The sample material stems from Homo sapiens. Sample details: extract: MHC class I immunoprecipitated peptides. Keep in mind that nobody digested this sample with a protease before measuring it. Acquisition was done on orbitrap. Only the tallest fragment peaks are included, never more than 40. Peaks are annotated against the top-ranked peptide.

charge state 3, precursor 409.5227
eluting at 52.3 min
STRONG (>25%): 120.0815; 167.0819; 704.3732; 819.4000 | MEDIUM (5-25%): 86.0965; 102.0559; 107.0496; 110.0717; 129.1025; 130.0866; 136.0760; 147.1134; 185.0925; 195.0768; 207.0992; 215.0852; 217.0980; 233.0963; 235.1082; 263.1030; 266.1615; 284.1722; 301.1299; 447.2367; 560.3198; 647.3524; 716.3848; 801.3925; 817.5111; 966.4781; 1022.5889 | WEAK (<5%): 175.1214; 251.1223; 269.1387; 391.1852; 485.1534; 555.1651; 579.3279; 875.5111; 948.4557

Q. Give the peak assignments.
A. 147.1134: y1 +K | 284.1722: y2 +H | 447.2367: y3 +Y | 560.3198: y4 +L | 647.3524: y5 +S | 704.3732: y6 +G | 819.4000: y7 +D | 966.4781: y8 +F | 129.1025: y1-H2O | 130.0866: y1-NH3 | 266.1615: y2-H2O | 801.3925: y7-H2O | 948.4557: y8-H2O | 102.0559: a1 | 233.0963: a2 | 235.1082: int. FD-CO | 263.1030: int. FD | 301.1299: int. YH | 86.0965: imm(L/I) | 110.0717: imm(H) | 120.0815: imm(F) | 136.0760: imm(Y)

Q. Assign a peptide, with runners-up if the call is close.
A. EMFDGSLYHK
Chance of being right: 99%

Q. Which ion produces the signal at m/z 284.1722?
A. That's y2 at m/z 284.1722, in other words the last 2 residues (HK), charge 1+.